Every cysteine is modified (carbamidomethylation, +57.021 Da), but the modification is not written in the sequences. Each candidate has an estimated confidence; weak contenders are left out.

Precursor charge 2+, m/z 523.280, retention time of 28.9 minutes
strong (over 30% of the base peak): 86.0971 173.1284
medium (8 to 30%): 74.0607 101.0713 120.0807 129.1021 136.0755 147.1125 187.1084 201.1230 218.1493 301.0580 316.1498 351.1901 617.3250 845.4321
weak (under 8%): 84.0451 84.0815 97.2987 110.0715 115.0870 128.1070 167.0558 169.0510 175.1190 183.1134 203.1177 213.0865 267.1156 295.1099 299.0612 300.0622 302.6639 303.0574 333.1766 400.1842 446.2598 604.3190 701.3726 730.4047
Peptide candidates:
#1 TVDLGNLDAK	0.99
Molecular formula: C44H76N12O17; Matched intensity: 69%; Taxon: Caulobacter vibrioides; Neutral mass: 1044.545 Da
Fragment annotation: 74.06: a(1), 84.08: immonium K-17, 86.10: immonium L/I, 129.10: y(1)-18, 147.11: y(1), 173.13: a(2), 183.11: b(2)-18, 201.12: b(2), 218.15: y(2), 316.15: b(3), 333.18: y(3), 400.18: internal DLGN, 446.26: y(4), 617.33: y(6), 730.40: y(7), 845.43: y(8)

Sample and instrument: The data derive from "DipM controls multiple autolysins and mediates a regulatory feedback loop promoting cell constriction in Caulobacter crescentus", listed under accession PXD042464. Source organism: Caulobacter vibrioides. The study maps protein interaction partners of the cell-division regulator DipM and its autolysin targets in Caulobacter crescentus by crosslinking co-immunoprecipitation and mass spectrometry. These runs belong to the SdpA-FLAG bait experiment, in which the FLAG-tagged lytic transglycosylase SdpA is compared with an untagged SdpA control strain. The sample was digested using trypsin. Acquisition details: instrument Q Exactive Plus, fragmentation HCD.